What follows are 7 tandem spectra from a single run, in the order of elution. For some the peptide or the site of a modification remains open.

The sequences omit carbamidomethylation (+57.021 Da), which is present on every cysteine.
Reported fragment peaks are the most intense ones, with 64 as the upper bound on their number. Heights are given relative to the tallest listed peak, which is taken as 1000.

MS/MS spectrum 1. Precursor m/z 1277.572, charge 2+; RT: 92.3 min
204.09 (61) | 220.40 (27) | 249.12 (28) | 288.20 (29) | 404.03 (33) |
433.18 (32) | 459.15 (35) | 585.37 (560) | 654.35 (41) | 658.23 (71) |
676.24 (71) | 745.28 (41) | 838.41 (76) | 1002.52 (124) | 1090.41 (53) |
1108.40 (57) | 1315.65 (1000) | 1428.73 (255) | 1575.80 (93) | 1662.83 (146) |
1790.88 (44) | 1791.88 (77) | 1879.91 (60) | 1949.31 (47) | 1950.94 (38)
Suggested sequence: SSEDDAASESFLPSEGASSDPVTLR
Certainty: good, 90%
Organism: Homo sapiens | Neutral mass: 2553.129 Da
Marked peaks:
204.09 (61) (n/a) | 220.40 (27) (n/a) | 249.12 (28) (n/a) | 288.20 (29) (y2) | 404.03 (33) (n/a) |
433.18 (32) (n/a) | 459.15 (35) (n/a) | 585.37 (560) (y5) | 654.35 (41) (n/a) | 658.23 (71) (b7-H2O) |
676.24 (71) (b7) | 745.28 (41) (n/a) | 838.41 (76) (n/a) | 1002.52 (124) (y10) | 1090.41 (53) (n/a) |
1108.40 (57) (b11-H2O) | 1315.65 (1000) (y13) | 1428.73 (255) (y14) | 1575.80 (93) (y15) | 1662.83 (146) (y16) |
1790.88 (44) (n/a) | 1791.88 (77) (y17) | 1879.91 (60) (n/a) | 1949.31 (47) (n/a) | 1950.94 (38) (n/a)

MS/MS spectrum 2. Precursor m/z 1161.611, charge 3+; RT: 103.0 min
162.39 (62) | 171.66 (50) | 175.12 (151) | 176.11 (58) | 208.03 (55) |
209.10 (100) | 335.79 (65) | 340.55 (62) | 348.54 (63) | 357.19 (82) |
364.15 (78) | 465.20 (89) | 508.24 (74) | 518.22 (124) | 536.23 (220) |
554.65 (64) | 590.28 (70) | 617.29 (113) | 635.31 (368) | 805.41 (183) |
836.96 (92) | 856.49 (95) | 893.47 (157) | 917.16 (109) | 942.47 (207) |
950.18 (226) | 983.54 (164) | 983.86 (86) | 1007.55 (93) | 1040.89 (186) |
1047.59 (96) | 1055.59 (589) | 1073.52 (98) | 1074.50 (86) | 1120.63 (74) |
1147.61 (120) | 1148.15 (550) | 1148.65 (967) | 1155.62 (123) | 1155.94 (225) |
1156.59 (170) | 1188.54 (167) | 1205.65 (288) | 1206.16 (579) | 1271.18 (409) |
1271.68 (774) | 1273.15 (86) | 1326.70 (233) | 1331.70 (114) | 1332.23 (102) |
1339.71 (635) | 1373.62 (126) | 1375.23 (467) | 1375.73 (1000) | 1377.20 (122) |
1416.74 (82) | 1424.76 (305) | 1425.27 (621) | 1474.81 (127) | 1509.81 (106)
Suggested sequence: FTDTAVVAHMDGKPNLIFQVANTRPSPLTSVR
Certainty: good, 90%
Organism: Homo sapiens | Neutral mass: 3481.811 Da
Marked peaks:
162.39 (62) (n/a) | 171.66 (50) (n/a) | 175.12 (151) (y1) | 176.11 (58) (n/a) | 208.03 (55) (n/a) |
209.10 (100) (int. AH) | 335.79 (65) (n/a) | 340.55 (62) (n/a) | 348.54 (63) (n/a) | 357.19 (82) (n/a) |
364.15 (78) (b3) | 465.20 (89) (b4) | 508.24 (74) (a5) | 518.22 (124) (b5-H2O) | 536.23 (220) (b5) |
554.65 (64) (n/a) | 590.28 (70) (n/a) | 617.29 (113) (b6-H2O) | 635.31 (368) (b6) | 805.41 (183) (b8) |
836.96 (92) (y15++) | 856.49 (95) (y8) | 893.47 (157) (n/a) | 917.16 (109) (n/a) | 942.47 (207) (b9) |
950.18 (226) (n/a) | 983.54 (164) (n/a) | 983.86 (86) (n/a) | 1007.55 (93) (n/a) | 1040.89 (186) (n/a) |
1047.59 (96) (n/a) | 1055.59 (589) (y19++) | 1073.52 (98) (b10) | 1074.50 (86) (n/a) | 1120.63 (74) (n/a) |
1147.61 (120) (n/a) | 1148.15 (550) (y21++) | 1148.65 (967) (y21++ M+1) | 1155.62 (123) (prec-H2O+++) | 1155.94 (225) (prec-NH3+++) |
1156.59 (170) (n/a) | 1188.54 (167) (b11) | 1205.65 (288) (y22++) | 1206.16 (579) (y22++ M+1) | 1271.18 (409) (y23++) |
1271.68 (774) (y23++ M+1) | 1273.15 (86) (n/a) | 1326.70 (233) (n/a) | 1331.70 (114) (n/a) | 1332.23 (102) (n/a) |
1339.71 (635) (y24++) | 1373.62 (126) (n/a) | 1375.23 (467) (y25++) | 1375.73 (1000) (y25++ M+1) | 1377.20 (122) (n/a) |
1416.74 (82) (n/a) | 1424.76 (305) (y26++) | 1425.27 (621) (y26++ M+1) | 1474.81 (127) (n/a) | 1509.81 (106) (y28++)

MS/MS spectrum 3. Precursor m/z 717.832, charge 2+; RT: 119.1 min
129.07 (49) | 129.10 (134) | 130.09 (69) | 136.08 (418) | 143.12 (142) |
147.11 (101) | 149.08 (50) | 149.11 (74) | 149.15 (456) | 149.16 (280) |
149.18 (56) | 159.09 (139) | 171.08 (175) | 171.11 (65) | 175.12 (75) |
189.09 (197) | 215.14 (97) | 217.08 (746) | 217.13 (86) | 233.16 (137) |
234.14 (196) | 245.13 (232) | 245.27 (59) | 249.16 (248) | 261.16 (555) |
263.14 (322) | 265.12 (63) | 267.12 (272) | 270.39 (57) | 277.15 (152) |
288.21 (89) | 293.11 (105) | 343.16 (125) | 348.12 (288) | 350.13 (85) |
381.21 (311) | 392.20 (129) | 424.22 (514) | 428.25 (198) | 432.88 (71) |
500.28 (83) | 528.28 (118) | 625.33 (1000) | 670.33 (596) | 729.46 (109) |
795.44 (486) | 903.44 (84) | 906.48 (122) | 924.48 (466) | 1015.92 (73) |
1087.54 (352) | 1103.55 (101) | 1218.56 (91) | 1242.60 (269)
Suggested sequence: TDMYEGLPFFSK
Certainty: firm, 99%
Organism: Homo sapiens | Neutral mass: 1433.649 Da
Marked peaks:
129.07 (49) (n/a) | 129.10 (134) (y1-H2O) | 130.09 (69) (y1-NH3) | 136.08 (418) (immonium Y) | 143.12 (142) (int. GL-CO) |
147.11 (101) (y1) | 149.08 (50) (n/a) | 149.11 (74) (n/a) | 149.15 (456) (n/a) | 149.16 (280) (n/a) |
149.18 (56) (n/a) | 159.09 (139) (n/a) | 171.08 (175) (n/a) | 171.11 (65) (int. GL) | 175.12 (75) (n/a) |
189.09 (197) (a2) | 215.14 (97) (n/a) | 217.08 (746) (b2) | 217.13 (86) (int. PF-CO) | 233.16 (137) (n/a) |
234.14 (196) (y2) | 245.13 (232) (int. PF) | 245.27 (59) (n/a) | 249.16 (248) (n/a) | 261.16 (555) (n/a) |
263.14 (322) (n/a) | 265.12 (63) (int. YE-CO) | 267.12 (272) (n/a) | 270.39 (57) (n/a) | 277.15 (152) (n/a) |
288.21 (89) (n/a) | 293.11 (105) (int. YE) | 343.16 (125) (n/a) | 348.12 (288) (b3) | 350.13 (85) (int. YEG) |
381.21 (311) (y3) | 392.20 (129) (int. PFF) | 424.22 (514) (n/a) | 428.25 (198) (n/a) | 432.88 (71) (n/a) |
500.28 (83) (n/a) | 528.28 (118) (y4) | 625.33 (1000) (y5) | 670.33 (596) (n/a) | 729.46 (109) (n/a) |
795.44 (486) (y7) | 903.44 (84) (n/a) | 906.48 (122) (y8-H2O) | 924.48 (466) (y8) | 1015.92 (73) (n/a) |
1087.54 (352) (y9) | 1103.55 (101) (n/a) | 1218.56 (91) (n/a) | 1242.60 (269) (n/a)

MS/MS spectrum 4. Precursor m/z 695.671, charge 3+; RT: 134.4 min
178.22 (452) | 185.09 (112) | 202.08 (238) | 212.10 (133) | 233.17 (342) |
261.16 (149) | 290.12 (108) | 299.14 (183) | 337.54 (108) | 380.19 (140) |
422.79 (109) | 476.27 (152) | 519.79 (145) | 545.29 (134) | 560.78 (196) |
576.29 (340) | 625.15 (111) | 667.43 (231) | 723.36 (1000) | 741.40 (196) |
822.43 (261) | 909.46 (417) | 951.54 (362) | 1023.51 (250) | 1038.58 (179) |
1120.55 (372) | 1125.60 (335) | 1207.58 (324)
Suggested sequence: SNFDSTLISPNSVFSQWR
Certainty: good, 90%
Organism: Homo sapiens | Neutral mass: 2083.991 Da
Marked peaks:
178.22 (452) (n/a) | 185.09 (112) (int. SP) | 202.08 (238) (b2) | 212.10 (133) (int. PN) | 233.17 (342) (n/a) |
261.16 (149) (n/a) | 290.12 (108) (n/a) | 299.14 (183) (int. SPN) | 337.54 (108) (n/a) | 380.19 (140) (n/a) |
422.79 (109) (n/a) | 476.27 (152) (n/a) | 519.79 (145) (n/a) | 545.29 (134) (n/a) | 560.78 (196) (y9++) |
576.29 (340) (y4) | 625.15 (111) (n/a) | 667.43 (231) (n/a) | 723.36 (1000) (y5) | 741.40 (196) (n/a) |
822.43 (261) (y6) | 909.46 (417) (y7) | 951.54 (362) (n/a) | 1023.51 (250) (y8) | 1038.58 (179) (n/a) |
1120.55 (372) (y9) | 1125.60 (335) (n/a) | 1207.58 (324) (y10)

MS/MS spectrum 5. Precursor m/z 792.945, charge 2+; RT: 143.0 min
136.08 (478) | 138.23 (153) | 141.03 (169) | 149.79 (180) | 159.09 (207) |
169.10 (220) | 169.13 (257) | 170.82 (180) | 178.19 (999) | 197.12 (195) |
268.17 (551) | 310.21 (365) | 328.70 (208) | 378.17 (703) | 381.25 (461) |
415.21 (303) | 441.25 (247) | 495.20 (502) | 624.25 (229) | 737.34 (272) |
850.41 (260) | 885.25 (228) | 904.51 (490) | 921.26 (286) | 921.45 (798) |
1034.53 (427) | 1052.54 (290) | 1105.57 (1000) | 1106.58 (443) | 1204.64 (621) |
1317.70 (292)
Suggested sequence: APVLVALALIECGMK
Certainty: firm, 99%
Organism: Homo sapiens | Neutral mass: 1583.875 Da
Marked peaks:
136.08 (478) (n/a) | 138.23 (153) (n/a) | 141.03 (169) (n/a) | 149.79 (180) (n/a) | 159.09 (207) (n/a) |
169.10 (220) (b2) | 169.13 (257) (n/a) | 170.82 (180) (n/a) | 178.19 (999) (n/a) | 197.12 (195) (n/a) |
268.17 (551) (b3) | 310.21 (365) (int. PVL) | 328.70 (208) (n/a) | 378.17 (703) (n/a) | 381.25 (461) (b4) |
415.21 (303) (n/a) | 441.25 (247) (n/a) | 495.20 (502) (y4) | 624.25 (229) (y5) | 737.34 (272) (y6) |
850.41 (260) (y7) | 885.25 (228) (n/a) | 904.51 (490) (n/a) | 921.26 (286) (n/a) | 921.45 (798) (y8) |
1034.53 (427) (y9) | 1052.54 (290) (n/a) | 1105.57 (1000) (y10) | 1106.58 (443) (n/a) | 1204.64 (621) (y11) |
1317.70 (292) (y12)

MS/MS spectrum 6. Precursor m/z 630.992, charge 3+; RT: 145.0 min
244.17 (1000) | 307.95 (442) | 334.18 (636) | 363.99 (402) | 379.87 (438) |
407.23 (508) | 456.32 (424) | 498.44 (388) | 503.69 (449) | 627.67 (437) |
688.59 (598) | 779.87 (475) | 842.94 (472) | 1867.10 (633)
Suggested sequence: YGLIPEEFFQFLYPK
Certainty: tentative, 60%
Also possible: something else [tentative, 40%]
Neutral mass: 1889.954 Da
Marked peaks:
244.17 (1000) (y2) | 307.95 (442) (n/a) | 334.18 (636) (b3) | 363.99 (402) (n/a) | 379.87 (438) (n/a) |
407.23 (508) (y3) | 456.32 (424) (n/a) | 498.44 (388) (n/a) | 503.69 (449) (n/a) | 627.67 (437) (n/a) |
688.59 (598) (n/a) | 779.87 (475) (n/a) | 842.94 (472) (n/a) | 1867.10 (633) (n/a)

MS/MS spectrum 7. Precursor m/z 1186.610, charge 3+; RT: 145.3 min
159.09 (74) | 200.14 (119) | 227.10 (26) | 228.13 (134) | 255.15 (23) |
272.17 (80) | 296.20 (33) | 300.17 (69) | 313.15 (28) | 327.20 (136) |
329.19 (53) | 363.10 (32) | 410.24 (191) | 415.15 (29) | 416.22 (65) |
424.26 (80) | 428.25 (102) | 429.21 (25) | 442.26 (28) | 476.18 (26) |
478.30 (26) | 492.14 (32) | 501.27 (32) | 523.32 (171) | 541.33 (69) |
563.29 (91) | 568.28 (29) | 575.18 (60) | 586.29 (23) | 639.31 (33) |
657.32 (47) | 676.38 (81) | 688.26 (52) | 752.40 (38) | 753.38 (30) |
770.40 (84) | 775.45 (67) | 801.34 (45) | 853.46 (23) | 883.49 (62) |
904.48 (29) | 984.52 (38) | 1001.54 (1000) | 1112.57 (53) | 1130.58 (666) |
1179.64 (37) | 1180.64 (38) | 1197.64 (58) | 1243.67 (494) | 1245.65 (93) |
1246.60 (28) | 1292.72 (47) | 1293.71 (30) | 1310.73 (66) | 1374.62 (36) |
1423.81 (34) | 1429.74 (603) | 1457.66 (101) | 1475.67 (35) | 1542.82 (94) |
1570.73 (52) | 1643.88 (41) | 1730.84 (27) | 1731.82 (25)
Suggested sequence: NLVTLPNTTATAILCSDETIWLEPEVLFSGPR
Certainty: firm, 99%
Organism: Homo sapiens | Neutral mass: 3556.808 Da
Marked peaks:
159.09 (74) (immonium W) | 200.14 (119) (a2) | 227.10 (26) (int. EP) | 228.13 (134) (b2) | 255.15 (23) (y2-NH3) |
272.17 (80) (y2) | 296.20 (33) (n/a) | 300.17 (69) (int. IW) | 313.15 (28) (int. PNT) | 327.20 (136) (b3) |
329.19 (53) (y3) | 363.10 (32) (int. CSD) | 410.24 (191) (b4-H2O) | 415.15 (29) (n/a) | 416.22 (65) (y4) |
424.26 (80) (n/a) | 428.25 (102) (b4) | 429.21 (25) (int. WLE) | 442.26 (28) (n/a) | 476.18 (26) (int. LCSD) |
478.30 (26) (n/a) | 492.14 (32) (int. CSDE) | 501.27 (32) (y9++) | 523.32 (171) (b5-H2O) | 541.33 (69) (b5) |
563.29 (91) (y5) | 568.28 (29) (n/a) | 575.18 (60) (n/a) | 586.29 (23) (n/a) | 639.31 (33) (n/a) |
657.32 (47) (n/a) | 676.38 (81) (y6) | 688.26 (52) (n/a) | 752.40 (38) (n/a) | 753.38 (30) (n/a) |
770.40 (84) (n/a) | 775.45 (67) (y7) | 801.34 (45) (n/a) | 853.46 (23) (n/a) | 883.49 (62) (n/a) |
904.48 (29) (y8) | 984.52 (38) (n/a) | 1001.54 (1000) (y9) | 1112.57 (53) (y10-H2O) | 1130.58 (666) (y10) |
1179.64 (37) (b12-H2O) | 1180.64 (38) (b12-H2O M+1) | 1197.64 (58) (b12) | 1243.67 (494) (y11) | 1245.65 (93) (n/a) |
1246.60 (28) (n/a) | 1292.72 (47) (b13-H2O) | 1293.71 (30) (b13-NH3) | 1310.73 (66) (b13) | 1374.62 (36) (n/a) |
1423.81 (34) (b14) | 1429.74 (603) (y12) | 1457.66 (101) (n/a) | 1475.67 (35) (n/a) | 1542.82 (94) (y13) |
1570.73 (52) (n/a) | 1643.88 (41) (y14) | 1730.84 (27) (n/a) | 1731.82 (25) (n/a)

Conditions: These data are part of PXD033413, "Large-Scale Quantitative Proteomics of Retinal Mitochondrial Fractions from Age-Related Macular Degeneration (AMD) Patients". Taxonomy: Homo sapiens. Conditions of this sample: material: retinal pigment epithelium, organelle-enriched fraction; clinical group: no AMD (Minnesota Grading System stage 1). Proteins were cut into peptides with trypsin. The instrument used was Orbitrap Fusion Lumos.